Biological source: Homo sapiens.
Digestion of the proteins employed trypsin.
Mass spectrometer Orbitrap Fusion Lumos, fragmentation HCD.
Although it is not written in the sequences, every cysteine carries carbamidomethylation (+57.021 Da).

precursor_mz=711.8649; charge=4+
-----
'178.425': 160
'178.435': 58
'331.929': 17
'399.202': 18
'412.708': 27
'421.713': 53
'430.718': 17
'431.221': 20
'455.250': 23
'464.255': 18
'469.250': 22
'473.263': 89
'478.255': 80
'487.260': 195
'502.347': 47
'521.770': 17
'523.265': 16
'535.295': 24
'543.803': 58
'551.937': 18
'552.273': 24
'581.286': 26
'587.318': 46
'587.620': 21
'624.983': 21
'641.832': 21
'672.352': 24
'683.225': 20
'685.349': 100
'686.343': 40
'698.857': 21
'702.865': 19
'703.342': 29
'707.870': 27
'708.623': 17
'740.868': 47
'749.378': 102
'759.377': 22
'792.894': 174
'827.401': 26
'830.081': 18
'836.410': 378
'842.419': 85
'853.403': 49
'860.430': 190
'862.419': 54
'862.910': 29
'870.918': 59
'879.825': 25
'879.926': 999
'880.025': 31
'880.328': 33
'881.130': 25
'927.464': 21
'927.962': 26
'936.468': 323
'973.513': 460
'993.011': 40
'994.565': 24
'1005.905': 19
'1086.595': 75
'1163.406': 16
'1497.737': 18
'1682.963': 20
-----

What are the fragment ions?
y4 = 502.347, y8 = 994.565, y10 2+ +CQ = 641.832, y11 2+ +S = 685.349, y12 +Q = 1497.737, y12 2+ = 749.378, y13 2+ +S = 792.894, y14 2+ +S = 836.410, y15 2+ +S = 879.926, y16 2+ +I = 936.468, y17 2+ +L = 993.011, b6 = 672.352, b7 +S = 759.377, b8 +T = 860.430, b8 2+ = 430.718, b9 +L = 973.513, b9 2+ = 487.260, b10 +I = 1086.595, b10 2+ = 543.803, b11 2+ +S = 587.318, y12-NH3 2+ = 740.868, y14-H2O 2+ = 827.401, y15-H2O 2+ = 870.918, y16-H2O 2+ = 927.464, y16-NH3 2+ = 927.962, b8-H2O = 842.419, b8-H2O 2+ = 421.713, b9-H2O 2+ = 478.255, b16-NH3 2+ = 853.403

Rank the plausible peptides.
GM[Oxidation]TRPLSTLISSSQSCQYTLDAKRK (0.99)

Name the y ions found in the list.
y4, y8, y10, y11, y12, y13, y14, y15, y16 and y17.

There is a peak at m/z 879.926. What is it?
The peak at m/z 879.926 comes from y15 2+, that is, the last 15 residues (SSSQSCQYTLDAKRK), charge 2+.